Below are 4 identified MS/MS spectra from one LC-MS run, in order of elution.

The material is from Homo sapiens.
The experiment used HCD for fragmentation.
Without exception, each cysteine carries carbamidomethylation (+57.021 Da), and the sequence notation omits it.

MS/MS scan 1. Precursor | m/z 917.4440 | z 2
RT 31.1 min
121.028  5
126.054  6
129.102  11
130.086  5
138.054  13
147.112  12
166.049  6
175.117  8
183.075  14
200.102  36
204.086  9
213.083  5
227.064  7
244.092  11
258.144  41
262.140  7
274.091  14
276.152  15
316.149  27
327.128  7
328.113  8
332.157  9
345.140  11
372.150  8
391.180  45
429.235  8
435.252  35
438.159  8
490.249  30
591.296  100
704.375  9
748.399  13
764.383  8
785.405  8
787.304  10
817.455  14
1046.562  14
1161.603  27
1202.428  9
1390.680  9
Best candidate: AQDQTQDTQLITVDEK via the M+1 peak 90%
Modified residues: none
Bonds covered: 11 of 15
Protein: NADH dehydrogenase [ubiquinone] iron-sulfur protein 4, mitochondrial (NDUFS4, O43181)
Fragment assignments:
129.102 → y1-H2O
130.086 → y1-NH3
147.112 → y1
183.075 → b2-NH3
200.102 → b2
244.092 → int. QD
258.144 → y2-H2O
276.152 → y2
316.149 → int. TVD
327.128 → int. DQT-H2O
345.140 → int. DQT
372.150 → int. QDQ
391.180 → y3
429.235 → int. ITVD
490.249 → y4
591.296 → y5
704.375 → y6
787.304 → b7
817.455 → y7
1046.562 → y9
1161.603 → y10
1390.680 → y12

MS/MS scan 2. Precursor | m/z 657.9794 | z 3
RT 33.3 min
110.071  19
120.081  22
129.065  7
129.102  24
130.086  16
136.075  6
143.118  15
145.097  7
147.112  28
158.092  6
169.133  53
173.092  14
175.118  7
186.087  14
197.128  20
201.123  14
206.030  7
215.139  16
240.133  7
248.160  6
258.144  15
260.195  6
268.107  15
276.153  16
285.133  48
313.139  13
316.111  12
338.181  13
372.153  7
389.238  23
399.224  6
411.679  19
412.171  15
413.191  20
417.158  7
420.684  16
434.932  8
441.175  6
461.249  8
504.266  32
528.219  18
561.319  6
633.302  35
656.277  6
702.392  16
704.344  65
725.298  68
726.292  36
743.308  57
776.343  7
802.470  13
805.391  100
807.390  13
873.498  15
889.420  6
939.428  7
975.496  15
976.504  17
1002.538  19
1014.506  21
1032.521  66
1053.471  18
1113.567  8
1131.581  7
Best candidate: FHQDQSPVGGLTAEDIEK via the M+1 peak 90%
Modified residues: none
Bonds covered: 16 of 17
Protein: Atypical kinase COQ8A, mitochondrial (COQ8A, Q8NI60)
Fragment assignments:
110.071 → Imm-H
120.081 → Imm-F
129.102 → y1-H2O
130.086 → y1-NH3
145.097 → int. TA-CO
147.112 → y1
169.133 → int. PV-CO
173.092 → int. TA
197.128 → int. PV
215.139 → int. LT
258.144 → y2-H2O
276.153 → y2
285.133 → b2
316.111 → int. AED
372.153 → int. QDQ
389.238 → y3
411.679 → b7-H2O++
412.171 → b7-NH3++
413.191 → b3
417.158 → int. TAED
420.684 → b7++
504.266 → y4
528.219 → b4
633.302 → y5
656.277 → b5
704.344 → y6
725.298 → b6-H2O
743.308 → b6
805.391 → y7
939.428 → b8
975.496 → y9
976.504 → y9 isotope
1014.506 → y10-H2O
1032.521 → y10
1053.471 → b10
1113.567 → y11-H2O
1131.581 → y11

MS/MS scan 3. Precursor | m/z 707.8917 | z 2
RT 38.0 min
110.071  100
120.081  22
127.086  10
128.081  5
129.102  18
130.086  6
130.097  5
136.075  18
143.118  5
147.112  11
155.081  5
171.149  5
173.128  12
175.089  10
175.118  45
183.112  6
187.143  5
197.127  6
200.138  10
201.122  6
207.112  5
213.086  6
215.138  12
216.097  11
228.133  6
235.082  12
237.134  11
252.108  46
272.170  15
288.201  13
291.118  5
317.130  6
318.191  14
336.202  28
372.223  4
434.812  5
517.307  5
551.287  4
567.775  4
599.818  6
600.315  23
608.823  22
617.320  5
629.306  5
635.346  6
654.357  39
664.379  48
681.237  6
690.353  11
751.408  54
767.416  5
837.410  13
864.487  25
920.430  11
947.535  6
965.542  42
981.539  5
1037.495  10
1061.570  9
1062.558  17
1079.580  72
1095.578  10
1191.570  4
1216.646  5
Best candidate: VVHNTLSFQTLR 99%
Modified residues: none
Error: -2.8 ppm
Bonds covered: 9 of 11
Protein: Interleukin-1 receptor type 2 (IL1R2, P27930)
Fragment assignments:
110.071 → Imm-H
120.081 → Imm-F
171.149 → a2
173.128 → int. LS-CO
175.118 → y1
183.112 → int. LS-H2O
187.143 → int. TL-CO
197.127 → int. TL-H2O
201.122 → int. LS
215.138 → int. TL
216.097 → int. NT
237.134 → int. VH
252.108 → int. HN
288.201 → y2
318.191 → b3-H2O
336.202 → b3
372.223 → y3-NH3
517.307 → y4
551.287 → b5
599.818 → y10-H2O++
600.315 → y10-NH3++
608.823 → y10++
664.379 → b6
751.408 → b7
864.487 → y7
947.535 → y8-H2O
965.542 → y8
1061.570 → y9-H2O
1062.558 → y9-NH3
1079.580 → y9
1216.646 → y10

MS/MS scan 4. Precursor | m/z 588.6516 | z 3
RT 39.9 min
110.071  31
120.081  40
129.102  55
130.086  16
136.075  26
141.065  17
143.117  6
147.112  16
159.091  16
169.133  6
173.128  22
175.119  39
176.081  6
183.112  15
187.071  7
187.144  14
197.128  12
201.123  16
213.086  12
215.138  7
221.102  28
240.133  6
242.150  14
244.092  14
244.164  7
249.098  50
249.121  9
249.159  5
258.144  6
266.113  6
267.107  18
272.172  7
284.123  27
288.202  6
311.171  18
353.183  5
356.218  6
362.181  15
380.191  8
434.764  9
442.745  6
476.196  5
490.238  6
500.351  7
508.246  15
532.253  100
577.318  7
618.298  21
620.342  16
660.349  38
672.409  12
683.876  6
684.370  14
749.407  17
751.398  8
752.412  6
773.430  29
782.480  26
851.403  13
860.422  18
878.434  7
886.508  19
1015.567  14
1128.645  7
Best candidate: EHLQQLELIKPMER 99%
Modified residues: none
Error: -4.0 ppm
Bonds covered: 10 of 13
Protein: Origin recognition complex subunit 4 (ORC4, O43929)
Fragment assignments:
110.071 → Imm-H
175.119 → y1
242.150 → int. LQ
249.098 → b2-H2O
267.107 → b2
356.218 → int. LEL
362.181 → b3-H2O
380.191 → b3
490.238 → b4-H2O
508.246 → b4
532.253 → y4
618.298 → b5-H2O
620.342 → y10-NH3++
660.349 → y5
683.876 → y11-H2O++
684.370 → y11-NH3++
773.430 → y6
860.422 → b7-H2O
878.434 → b7
886.508 → y7
1015.567 → y8
1128.645 → y9